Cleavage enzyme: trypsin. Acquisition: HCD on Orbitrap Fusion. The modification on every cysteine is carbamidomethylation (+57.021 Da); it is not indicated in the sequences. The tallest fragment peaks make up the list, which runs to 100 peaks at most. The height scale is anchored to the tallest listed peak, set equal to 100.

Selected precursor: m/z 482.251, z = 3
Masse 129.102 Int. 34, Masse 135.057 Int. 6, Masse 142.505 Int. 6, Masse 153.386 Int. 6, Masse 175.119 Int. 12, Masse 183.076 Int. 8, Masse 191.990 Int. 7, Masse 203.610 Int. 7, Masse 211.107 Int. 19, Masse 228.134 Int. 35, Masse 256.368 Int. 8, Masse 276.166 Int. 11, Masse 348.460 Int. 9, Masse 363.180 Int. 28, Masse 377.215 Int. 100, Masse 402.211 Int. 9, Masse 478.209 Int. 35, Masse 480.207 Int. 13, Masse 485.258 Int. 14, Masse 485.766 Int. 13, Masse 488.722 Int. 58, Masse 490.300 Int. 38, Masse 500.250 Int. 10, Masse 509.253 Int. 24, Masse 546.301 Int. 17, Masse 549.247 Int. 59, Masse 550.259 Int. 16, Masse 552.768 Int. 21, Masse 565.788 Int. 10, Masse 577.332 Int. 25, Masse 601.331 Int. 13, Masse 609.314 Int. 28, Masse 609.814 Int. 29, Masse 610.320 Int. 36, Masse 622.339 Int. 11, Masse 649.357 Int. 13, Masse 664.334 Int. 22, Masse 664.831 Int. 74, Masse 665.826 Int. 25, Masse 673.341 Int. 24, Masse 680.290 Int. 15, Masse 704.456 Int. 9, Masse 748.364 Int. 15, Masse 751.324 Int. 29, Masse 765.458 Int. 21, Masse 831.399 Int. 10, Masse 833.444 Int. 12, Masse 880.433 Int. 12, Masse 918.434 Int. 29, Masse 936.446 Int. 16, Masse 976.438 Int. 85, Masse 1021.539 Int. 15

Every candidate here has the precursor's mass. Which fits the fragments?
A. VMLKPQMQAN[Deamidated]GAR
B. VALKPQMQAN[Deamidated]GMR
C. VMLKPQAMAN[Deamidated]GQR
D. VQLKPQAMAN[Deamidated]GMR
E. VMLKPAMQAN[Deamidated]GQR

Result: D, VQLKPQAMAN[Deamidated]GMR. For the b and y ions, the match counts are 2 for A, 5 for B, 3 for C, 13 for D and 3 for E.

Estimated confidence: 0.99
Explained peaks:
175.12 y1
211.11 b2-NH3
228.13 b2
363.18 y3
478.21 y4
480.21 y9-NH3²⁺
488.72 y9²⁺
549.25 y5
552.77 y10²⁺
609.31 y11²⁺
609.81 y11²⁺ 13C
610.32 y11²⁺ 13C2
664.83 y12-NH3²⁺
673.34 y12²⁺
680.29 y6
751.32 y7
765.46 b7
976.44 y9